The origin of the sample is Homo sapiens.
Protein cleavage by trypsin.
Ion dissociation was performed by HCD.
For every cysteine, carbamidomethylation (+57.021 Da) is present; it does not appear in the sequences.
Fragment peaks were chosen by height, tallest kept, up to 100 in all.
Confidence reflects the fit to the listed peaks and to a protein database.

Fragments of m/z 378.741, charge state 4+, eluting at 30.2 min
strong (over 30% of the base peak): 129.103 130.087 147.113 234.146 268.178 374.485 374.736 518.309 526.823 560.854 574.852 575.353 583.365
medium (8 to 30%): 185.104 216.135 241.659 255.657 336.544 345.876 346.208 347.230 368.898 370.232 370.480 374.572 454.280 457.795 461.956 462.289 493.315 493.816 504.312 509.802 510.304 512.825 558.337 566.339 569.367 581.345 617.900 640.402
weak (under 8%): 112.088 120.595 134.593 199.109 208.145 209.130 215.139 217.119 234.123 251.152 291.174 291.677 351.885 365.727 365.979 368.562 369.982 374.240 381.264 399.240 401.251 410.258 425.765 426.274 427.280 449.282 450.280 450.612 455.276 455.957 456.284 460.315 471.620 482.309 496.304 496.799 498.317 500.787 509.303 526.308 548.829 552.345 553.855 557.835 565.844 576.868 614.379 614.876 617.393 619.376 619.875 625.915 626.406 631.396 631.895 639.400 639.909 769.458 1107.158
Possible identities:
  KRIEAIRGQILSK [confident]
Intensity explained: 68%; Stretches of unproven order: R7-Q9
Assignments: 518.309 is b9-NH3++, 374.736 is parent-NH3++++ 13C, 374.485 is parent-NH3++++, 575.353 is b10-NH3++ 13C, 234.146 is y2+, 129.103 is y1-H2O+, 574.852 is b10-NH3++, 526.823 is b9++, 130.087 is y1-NH3+, 583.365 is b10++, 268.178 is b2-NH3+, 147.113 is y1+, 347.230 is y3+, 493.816 is y9++ 13C, 462.289 is y12+++ 13C, 493.315 is y9++, 510.304 is b4-NH3+, 457.795 is y8++, 461.956 is y12+++, 255.657 is b4-NH3++, 216.135 is y2-H2O+, 454.280 is b8-NH3++, 581.345 is b5-NH3+, 374.240 is parent-H2O++++, 639.909 is b11++, 455.276 is int(IRGQ), 401.251 is y7++, 557.835 is y10++, 631.396 is b11-NH3++, 614.876 is y11++ 13C, 548.829 is y10-H2O++, 112.088 is immonium R-NH3, 614.379 is y11++, 134.593 is b2-NH3++, 381.264 is b3-NH3+, 460.315 is y4+, 399.240 is int(RIE), 425.765 is b7-NH3++, 449.282 is y8-NH3++, 291.174 is b5-NH3++, 217.119 is y2-NH3+